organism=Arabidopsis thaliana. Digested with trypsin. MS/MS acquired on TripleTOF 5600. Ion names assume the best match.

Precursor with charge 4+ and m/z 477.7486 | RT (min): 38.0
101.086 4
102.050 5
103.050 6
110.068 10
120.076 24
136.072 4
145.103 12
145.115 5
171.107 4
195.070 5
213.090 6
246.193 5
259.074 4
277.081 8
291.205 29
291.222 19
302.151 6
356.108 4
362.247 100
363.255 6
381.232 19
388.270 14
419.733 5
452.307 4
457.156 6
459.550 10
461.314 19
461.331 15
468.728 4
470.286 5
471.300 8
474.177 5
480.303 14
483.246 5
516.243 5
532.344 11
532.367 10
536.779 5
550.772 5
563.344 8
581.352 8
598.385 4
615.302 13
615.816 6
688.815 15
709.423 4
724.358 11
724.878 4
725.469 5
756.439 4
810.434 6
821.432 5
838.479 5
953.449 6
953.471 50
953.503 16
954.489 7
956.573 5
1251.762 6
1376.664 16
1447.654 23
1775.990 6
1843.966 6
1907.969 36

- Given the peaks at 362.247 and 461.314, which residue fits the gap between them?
  gap=99.067; residue=valine (V); residue mass=99.068

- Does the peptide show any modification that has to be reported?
  Yes. Present: an iTRAQ 4-plex tag on the N-terminus, oxidation on M10 and an iTRAQ 4-plex tag on K14.

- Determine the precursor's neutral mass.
  Neutral mass = 4 × (m/z − 1.00728) = 1906.965 Da.

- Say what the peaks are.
  110.068 (H immonium) | 362.247 (y2) | 381.232 (b2) | 419.733 (b6++) | 452.307 (a3) | 461.314 (y3) | 468.728 (b7-NH3++) | 480.303 (b3) | 532.367 (y4) | 550.772 (b8++) | 563.344 (b4-H2O) | 581.352 (b4) | 615.302 (b9++) | 688.815 (b10++) | 709.423 (b5) | 821.432 (b6-NH3) | 953.471 (b7) | 954.489 (prec++) | 1447.654 (b11) | 1907.969 (prec)

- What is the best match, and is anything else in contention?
  [+144.1021]-VHVTQEDFEM[+15.9949]AVAK[+144.1021], secure, 99%

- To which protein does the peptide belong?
  26S proteasome regulatory subunit 8 homolog A (RPT6A, Q9C5U3), residues 389 to 402 (shared; other genes: 2).